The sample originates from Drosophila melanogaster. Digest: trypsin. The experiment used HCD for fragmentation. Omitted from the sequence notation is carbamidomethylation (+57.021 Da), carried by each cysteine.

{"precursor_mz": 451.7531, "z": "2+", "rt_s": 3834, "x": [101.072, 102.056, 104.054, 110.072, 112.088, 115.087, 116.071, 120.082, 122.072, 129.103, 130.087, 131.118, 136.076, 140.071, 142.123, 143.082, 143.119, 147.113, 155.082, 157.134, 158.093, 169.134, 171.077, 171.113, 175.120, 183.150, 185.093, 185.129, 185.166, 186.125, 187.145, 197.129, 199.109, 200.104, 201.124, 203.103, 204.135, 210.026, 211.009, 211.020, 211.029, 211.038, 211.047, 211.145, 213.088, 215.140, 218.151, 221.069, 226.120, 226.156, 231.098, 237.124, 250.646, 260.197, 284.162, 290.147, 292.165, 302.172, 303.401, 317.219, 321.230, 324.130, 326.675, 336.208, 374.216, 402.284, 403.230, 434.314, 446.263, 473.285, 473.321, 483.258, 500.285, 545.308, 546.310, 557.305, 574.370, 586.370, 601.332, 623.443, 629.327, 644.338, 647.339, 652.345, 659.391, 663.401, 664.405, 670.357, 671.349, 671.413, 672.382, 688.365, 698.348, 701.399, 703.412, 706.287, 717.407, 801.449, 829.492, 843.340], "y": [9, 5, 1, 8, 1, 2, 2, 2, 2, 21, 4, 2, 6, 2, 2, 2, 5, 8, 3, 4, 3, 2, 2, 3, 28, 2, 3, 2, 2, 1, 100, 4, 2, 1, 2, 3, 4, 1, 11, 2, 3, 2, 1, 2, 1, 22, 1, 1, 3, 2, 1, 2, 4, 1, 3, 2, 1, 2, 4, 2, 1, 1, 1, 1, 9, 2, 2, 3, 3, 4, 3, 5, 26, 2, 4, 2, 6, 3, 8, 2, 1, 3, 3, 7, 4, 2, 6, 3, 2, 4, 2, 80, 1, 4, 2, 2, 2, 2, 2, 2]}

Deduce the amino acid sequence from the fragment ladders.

Precursor record: m/z 451.7531 | charge 2+ | neutral mass 901.492 Da.

Beginning at water plus a proton (19.018), read the y ions from the C-terminus:
y1 175.120: +156.102 = R
y2 290.147: +115.027 = D
y3 403.230: +113.083 = L/I
y4 500.285: +97.055 = P
y5 601.332: +101.047 = T
y6 688.365: +87.033 = S
y7 801.449: +113.084 = L/I
From the final y ion to the whole peptide (MH+): 101.05 = T

b ions, from the N-terminus, starting at a proton (1.007):
b2 215.140: +214.133 = a mass that would fit L/I + T
b3 302.172: +87.032 = S

For the matched peptide, TLSTPIDR, the calculated mass is 901.487 Da. The masses do not tell L from I, so that choice is not read from the ladders.

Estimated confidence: very high
Ion assignments: 112.088 = imm(R-NH3), 158.093 = y1-NH3+, 171.113 = internal TP-CO, 175.120 = y1+, 183.150 = internal PI-CO, 187.145 = a2+, 197.129 = b2-H2O+, 199.109 = internal TP, 201.124 = internal LS, 211.145 = internal PI, 215.140 = b2+, 250.646 = y4++, 284.162 = b3-H2O+, 290.147 = y2+, 292.165 = y5-H2O++, 302.172 = b3+, 403.230 = y3+, 483.258 = y4-NH3+, 500.285 = y4+, 601.332 = y5+, 670.357 = y6-H2O+, 688.365 = y6+, 801.449 = y7+